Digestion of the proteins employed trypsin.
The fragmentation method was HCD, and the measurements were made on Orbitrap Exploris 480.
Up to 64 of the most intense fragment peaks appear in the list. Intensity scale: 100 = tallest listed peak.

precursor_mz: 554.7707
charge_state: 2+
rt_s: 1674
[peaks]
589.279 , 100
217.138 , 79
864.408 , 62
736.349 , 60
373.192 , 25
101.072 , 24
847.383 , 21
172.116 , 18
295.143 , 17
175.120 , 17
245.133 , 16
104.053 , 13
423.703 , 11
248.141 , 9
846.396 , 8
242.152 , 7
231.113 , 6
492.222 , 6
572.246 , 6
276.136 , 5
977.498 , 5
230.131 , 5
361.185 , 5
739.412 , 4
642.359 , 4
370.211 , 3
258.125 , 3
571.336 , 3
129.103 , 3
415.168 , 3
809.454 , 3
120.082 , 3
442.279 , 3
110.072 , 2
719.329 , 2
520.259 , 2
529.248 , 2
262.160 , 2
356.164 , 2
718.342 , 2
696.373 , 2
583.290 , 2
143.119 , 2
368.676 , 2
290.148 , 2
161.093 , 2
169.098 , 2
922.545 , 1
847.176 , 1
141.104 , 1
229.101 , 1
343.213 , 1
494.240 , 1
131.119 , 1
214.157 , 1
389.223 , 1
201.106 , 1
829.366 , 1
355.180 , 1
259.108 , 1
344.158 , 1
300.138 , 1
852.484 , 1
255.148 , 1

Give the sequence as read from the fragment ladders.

The precursor is at m/z 554.7707, its charge is 2+, and its neutral mass is 1107.527 Da.

y ladder, read from the C-terminal end, beginning with water plus a proton (19.018):
y1 175.120: +156.102 = R
y2 290.148: +115.028 = D
y3 361.185: +71.037 = A
y4 492.222: +131.037 = M
y5 589.279: +97.057 = P
y6 736.349: +147.070 = F
y7 864.408: +128.059 = Q
y8 977.498: +113.090 = L/I
Last y ion to MH+: 131.04 = M

We read the b series from the N-terminus, starting from a proton (1.007):
b2 245.133: +244.126 = a gap consistent with F + P, or L/I + M
b3 373.192: +128.059 = Q
b4 520.259: +147.067 = F

Record: peptide MIQFPMADR, matched; mass 1107.521 Da, calculated. These steps cannot tell L from I.

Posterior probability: 99%
Matched peaks:
101.072: imm(Q)
104.053: imm(M)
120.082: imm(F)
175.120: y1
201.106: internal PM-28
214.157: internal IQ-28
217.138: a2
229.101: internal PM
242.152: internal IQ
245.133: b2
248.141: internal QF-28
276.136: internal QF
290.148: y2
295.143: y5(2+)
300.138: internal PMA
344.158: y3-17
355.180: b3-18
356.164: b3-17
361.185: y3
368.676: y6(2+)
373.192: b3
389.223: internal IQF
415.168: internal PMAD
423.703: y7-18(2+)
492.222: y4
520.259: b4
589.279: y5
718.342: y6-18
719.329: y6-17
736.349: y6
846.396: y7-18
847.383: y7-17
864.408: y7
977.498: y8
Probably mixed in: TSSGIHILLPAEVAPR (3+, m/z 554.32): y3 343.213, y4 442.279, b6 583.290, y6 642.359, b7 696.373, y7 739.412, b8 809.454, b9 922.545